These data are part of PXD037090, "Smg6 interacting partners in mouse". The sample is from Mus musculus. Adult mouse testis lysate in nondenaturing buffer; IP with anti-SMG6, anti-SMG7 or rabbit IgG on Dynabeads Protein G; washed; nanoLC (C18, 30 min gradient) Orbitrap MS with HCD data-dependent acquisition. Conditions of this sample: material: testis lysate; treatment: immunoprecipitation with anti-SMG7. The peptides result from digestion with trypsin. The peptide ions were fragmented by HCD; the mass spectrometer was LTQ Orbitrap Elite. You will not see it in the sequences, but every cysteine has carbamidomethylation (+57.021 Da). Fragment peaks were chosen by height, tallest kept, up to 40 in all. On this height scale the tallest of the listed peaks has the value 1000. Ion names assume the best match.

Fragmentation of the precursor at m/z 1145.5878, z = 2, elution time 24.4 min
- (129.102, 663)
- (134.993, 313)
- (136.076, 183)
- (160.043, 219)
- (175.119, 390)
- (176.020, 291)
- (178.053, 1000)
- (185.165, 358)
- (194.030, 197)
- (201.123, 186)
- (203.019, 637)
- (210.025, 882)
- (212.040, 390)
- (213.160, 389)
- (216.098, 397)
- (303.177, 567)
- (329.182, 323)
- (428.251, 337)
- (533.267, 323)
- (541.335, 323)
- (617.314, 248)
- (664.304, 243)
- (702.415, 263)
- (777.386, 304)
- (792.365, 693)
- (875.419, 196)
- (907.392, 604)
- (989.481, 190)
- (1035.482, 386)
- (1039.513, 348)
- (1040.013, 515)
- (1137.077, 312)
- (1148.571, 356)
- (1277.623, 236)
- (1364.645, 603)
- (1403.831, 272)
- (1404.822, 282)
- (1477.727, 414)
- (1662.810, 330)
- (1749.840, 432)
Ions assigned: [(175.119, "y1 +R"), (303.177, "y2 +Q"), (533.267, "y4 +TE"), (664.304, "y5 +M"), (792.365, "y6 +Q"), (907.392, "y7 +D"), (1035.482, "y8 +K"), (1148.571, "y9 +L"), (1277.623, "y10 +E"), (1364.645, "y11 +S"), (1477.727, "y12 +L"), (1662.810, "y14 +GQ"), (1749.840, "y15 +S"), (875.419, "y15^2+"), (1039.513, "y18^2+ +TNL"), (213.160, "b2 +LV"), (428.251, "b4 +TN"), (541.335, "b5 +L"), (185.165, "a2"), (1137.077, "precursor-NH3^2+"), (201.123, "VT internal"), (216.098, "TN internal"), (329.182, "TNL internal"), (1040.013, "y18^2+ 13C")]
Sequences that fit:
1) LVTNLSGQLSELKDQMTEQR (confidence 0.99)
Mods: none
Mass error: -1.1 ppm
Bond coverage: 15 of 19
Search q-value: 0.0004
Protein match: Inositol 1,4,5-trisphosphate-gated calcium channel ITPR1 (Itpr1, P11881)
Location: 2707-2726
Species: Mus musculus
Stretches of unproven order: L1-V2, T3-N4, G7-Q8, T17-E18